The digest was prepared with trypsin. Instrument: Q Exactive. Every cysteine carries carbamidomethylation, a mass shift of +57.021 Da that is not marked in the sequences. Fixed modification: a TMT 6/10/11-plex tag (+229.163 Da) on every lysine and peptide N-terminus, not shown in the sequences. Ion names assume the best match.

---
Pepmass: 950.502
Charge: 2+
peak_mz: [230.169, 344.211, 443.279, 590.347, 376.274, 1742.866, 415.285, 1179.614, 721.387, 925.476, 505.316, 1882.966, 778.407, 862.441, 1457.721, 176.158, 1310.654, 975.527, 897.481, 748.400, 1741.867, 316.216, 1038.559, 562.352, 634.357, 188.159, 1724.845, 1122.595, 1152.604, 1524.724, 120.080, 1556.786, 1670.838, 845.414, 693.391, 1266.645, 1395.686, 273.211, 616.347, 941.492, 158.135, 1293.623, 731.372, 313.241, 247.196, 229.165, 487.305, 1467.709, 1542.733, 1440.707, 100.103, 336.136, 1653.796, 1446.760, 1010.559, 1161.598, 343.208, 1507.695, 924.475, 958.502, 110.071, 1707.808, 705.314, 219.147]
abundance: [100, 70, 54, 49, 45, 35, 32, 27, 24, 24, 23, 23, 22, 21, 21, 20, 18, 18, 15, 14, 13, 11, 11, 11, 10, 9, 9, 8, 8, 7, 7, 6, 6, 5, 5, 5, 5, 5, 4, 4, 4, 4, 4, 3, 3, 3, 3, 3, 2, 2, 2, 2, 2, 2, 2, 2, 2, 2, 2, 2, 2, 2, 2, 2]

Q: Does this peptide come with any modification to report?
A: Modifications to report: none.

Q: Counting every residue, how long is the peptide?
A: 12 residues.

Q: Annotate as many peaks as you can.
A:
376.274,y1+
505.316,y2+
634.357,y3+
748.400,y4+
862.441,y5+
975.527,y6+
1122.595,y7+
1179.614,y8+
1310.654,y9+
1457.721,y10+
1556.786,y11+
344.211,b1+
443.279,b2+
590.347,b3+
721.387,b4+
778.407,b5+
925.476,b6+
1038.559,b7+
1152.604,b8+
1266.645,b9+
1395.686,b10+
1524.724,b11+
487.305,y2-H2O+
616.347,y3-H2O+
731.372,y4-NH3+
845.414,y5-NH3+
958.502,y6-NH3+
1161.598,y8-H2O+
1293.623,y9-NH3+
1440.707,y10-NH3+
1507.695,b11-NH3+
316.216,a1+
415.285,a2+
562.352,a3+
693.391,a4+
897.481,a6+
1010.559,a7+
941.492,prec-H2O++
336.136,int FMG
120.080,Imm-F
230.169,intact tag

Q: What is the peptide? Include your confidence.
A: NVFMGFLNNEEK [near certain]

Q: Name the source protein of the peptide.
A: long-chain-fatty-acid--CoA ligase (NEMVEDRAFT_v1g231022, A7SW65), residues 384 to 395.

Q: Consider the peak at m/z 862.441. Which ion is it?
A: m/z 862.441, ion y5+, the last 5 residues (NNEEK), charge 1+.